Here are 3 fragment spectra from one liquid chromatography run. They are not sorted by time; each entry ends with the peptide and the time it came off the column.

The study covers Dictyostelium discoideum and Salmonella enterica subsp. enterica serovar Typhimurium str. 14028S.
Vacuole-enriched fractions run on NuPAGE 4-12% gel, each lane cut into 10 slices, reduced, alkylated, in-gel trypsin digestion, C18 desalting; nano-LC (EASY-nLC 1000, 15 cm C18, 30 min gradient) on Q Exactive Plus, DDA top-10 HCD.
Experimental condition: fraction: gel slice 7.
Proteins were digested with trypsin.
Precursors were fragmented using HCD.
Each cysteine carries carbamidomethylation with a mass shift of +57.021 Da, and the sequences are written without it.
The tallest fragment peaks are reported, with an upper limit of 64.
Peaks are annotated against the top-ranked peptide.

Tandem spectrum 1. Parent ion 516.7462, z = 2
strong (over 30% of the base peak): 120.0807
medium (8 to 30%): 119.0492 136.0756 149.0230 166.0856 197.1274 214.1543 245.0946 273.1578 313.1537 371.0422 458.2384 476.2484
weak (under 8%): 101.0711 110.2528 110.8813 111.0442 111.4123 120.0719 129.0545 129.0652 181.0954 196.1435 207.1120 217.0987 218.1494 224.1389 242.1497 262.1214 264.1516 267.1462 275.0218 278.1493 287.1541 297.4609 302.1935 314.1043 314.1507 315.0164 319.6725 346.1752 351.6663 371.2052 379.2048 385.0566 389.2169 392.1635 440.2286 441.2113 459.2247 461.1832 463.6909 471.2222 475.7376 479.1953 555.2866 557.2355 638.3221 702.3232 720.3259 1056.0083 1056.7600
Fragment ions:
a1+	101.0711
immonium F	120.0807
y1+	166.0856
a2+	214.1543
PM[+15.9949]-CO internal	217.0987
b2-H2O+	224.1389
b2+	242.1497
PM[+15.9949] internal	245.0946
y2+	313.1537
b3-H2O+	371.2052
b3+	389.2169
PM[+15.9949]F internal	392.1635
b4-H2O+	458.2384
b4-NH3+	459.2247
b4+	476.2484
FSPM[+15.9949] internal	479.1953
b5-H2O+	555.2866
y4+	557.2355
b6-H2O+	702.3232
Top hit: QIFSPM[+15.9949]FF (very strong)
RT (min): 21.5

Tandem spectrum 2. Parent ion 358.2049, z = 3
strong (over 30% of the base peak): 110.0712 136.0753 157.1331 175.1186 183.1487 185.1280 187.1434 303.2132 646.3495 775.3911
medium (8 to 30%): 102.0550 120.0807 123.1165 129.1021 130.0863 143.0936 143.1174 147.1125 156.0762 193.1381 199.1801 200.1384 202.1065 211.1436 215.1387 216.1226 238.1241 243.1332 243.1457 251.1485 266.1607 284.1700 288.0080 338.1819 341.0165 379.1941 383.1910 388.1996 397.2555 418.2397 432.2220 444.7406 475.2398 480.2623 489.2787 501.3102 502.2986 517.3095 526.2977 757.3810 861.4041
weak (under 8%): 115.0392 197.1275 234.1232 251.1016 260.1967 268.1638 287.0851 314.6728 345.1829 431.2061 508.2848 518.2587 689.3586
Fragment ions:
immonium E	102.0550
a2+	157.1331
y1+	175.1186
b2+	185.1280
y2+	303.2132
y5-H2O++	314.6728
y6-H2O++	379.1941
y6++	388.1996
y3+	418.2397
y7++	444.7406
y8++	480.2623
y4+	517.3095
y5+	646.3495
y6-H2O+	757.3810
y6+	775.3911
Top hit: LALEEVN[+0.9840]KR (very strong)
RT (min): 8.6

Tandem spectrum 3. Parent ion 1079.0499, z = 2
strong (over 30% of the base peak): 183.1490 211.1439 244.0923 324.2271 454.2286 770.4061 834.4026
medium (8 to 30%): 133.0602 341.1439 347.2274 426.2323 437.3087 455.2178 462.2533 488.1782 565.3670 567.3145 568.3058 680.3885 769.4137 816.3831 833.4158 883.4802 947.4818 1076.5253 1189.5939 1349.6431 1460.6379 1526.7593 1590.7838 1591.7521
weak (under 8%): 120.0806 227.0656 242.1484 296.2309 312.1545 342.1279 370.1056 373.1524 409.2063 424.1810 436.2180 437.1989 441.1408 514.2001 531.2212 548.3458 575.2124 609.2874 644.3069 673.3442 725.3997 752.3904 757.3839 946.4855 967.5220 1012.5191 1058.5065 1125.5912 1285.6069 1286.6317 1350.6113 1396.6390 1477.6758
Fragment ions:
PI-CO internal	183.1490
PI internal	211.1439
b2-NH3+	227.0656
LQ internal	242.1484
b2+	244.0923
PII internal	324.2271
b3+	341.1439
y3+	347.2274
PGAM[+15.9949] internal	373.1524
a4+	426.2323
b4-H2O+	436.2180
b4-NH3+	437.1989
PIIL internal	437.3087
b4+	454.2286
y4+	462.2533
PGAM[+15.9949]N[+0.9840] internal	488.1782
QCLE internal	531.2212
PIILQ internal	565.3670
b5+	567.3145
PGAM[+15.9949]N[+0.9840]S internal	575.2124
y5+	609.2874
y7-CH4SO+	673.3442
b6+	680.3885
PIILQC internal	725.3997
y8-CH4SO+	770.4061
y8-H2O+	816.3831
y8+	834.4026
y9-CH4SO+	883.4802
y9+	947.4818
y18-H2O++	1012.5191
y10-H2O+	1058.5065
y10+	1076.5253
y11+	1189.5939
y12+	1349.6431
y13+	1477.6758
y14+	1590.7838
Top hit: DQPIILQCLELPGAM[+15.9949]N[+0.9840]SLK (very strong)
RT (min): 21.6